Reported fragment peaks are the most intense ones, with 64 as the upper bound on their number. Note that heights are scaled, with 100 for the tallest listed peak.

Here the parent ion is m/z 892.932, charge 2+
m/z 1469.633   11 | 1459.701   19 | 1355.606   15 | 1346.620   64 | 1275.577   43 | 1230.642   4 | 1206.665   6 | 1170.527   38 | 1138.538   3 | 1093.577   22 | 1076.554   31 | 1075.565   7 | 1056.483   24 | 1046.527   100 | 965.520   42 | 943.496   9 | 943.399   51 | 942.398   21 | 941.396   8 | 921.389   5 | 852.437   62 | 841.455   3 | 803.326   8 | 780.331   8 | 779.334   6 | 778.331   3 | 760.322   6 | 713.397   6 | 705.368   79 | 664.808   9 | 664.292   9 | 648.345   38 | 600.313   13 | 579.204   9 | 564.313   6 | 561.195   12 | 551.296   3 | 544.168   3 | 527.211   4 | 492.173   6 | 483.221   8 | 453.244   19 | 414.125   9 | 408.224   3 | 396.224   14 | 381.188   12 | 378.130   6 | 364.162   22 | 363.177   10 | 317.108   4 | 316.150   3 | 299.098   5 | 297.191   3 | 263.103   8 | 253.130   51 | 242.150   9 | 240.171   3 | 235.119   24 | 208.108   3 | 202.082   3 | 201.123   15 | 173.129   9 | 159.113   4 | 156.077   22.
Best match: FDDNSIQLFGPGIQPH
ID confidence: 99%
Modifications: none
Formula: C81H117N21O25
Monoisotopic mass: 1783.8529 Da
Bonds covered: 13 of 15
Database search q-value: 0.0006
Source protein: Afadin (Afdn, Q9QZQ1)
Location: 433-448
Precursor neutral mass: 1783.849 Da
Termini: one end was not made by the enzyme
Order taken from the database: F1-D2, G12-I13
Matched peaks:
m/z 156.077: y(1)
m/z 253.130: y(2)
m/z 381.188: y(3)
m/z 551.296: y(5)
m/z 648.345: y(6)
m/z 705.368: y(7)
m/z 852.437: y(8)
m/z 965.520: y(9)
m/z 1093.577: y(10)
m/z 1206.665: y(11)
m/z 263.103: b(2)
m/z 378.130: b(3)
m/z 492.173: b(4)
m/z 579.204: b(5)
m/z 235.119: y(2)-H2O
m/z 363.177: y(3)-H2O
m/z 364.162: y(3)-NH3
m/z 1076.554: y(10)-NH3
m/z 561.195: b(5)-H2O
m/z 803.326: b(7)-NH3
m/z 173.129: int SI-CO
m/z 201.123: int SI
m/z 202.082: int NS
m/z 242.150: int IQ
m/z 299.098: int DNS-H2O
m/z 317.108: int DNS
m/z 396.224: int PGIQ

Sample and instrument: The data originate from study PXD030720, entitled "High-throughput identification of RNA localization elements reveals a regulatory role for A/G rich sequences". The sample derives from Mus musculus. Experimental condition: material: RNA pull-down eluate from differentiated neuronal cell lysate; extract: desthiobiotinylated RNA affinity purification. The protein sample was treated with trypsin for digestion. Acquisition instrument: Q Exactive HF. Charge deconvolution was applied to those fragments whose charge was readable.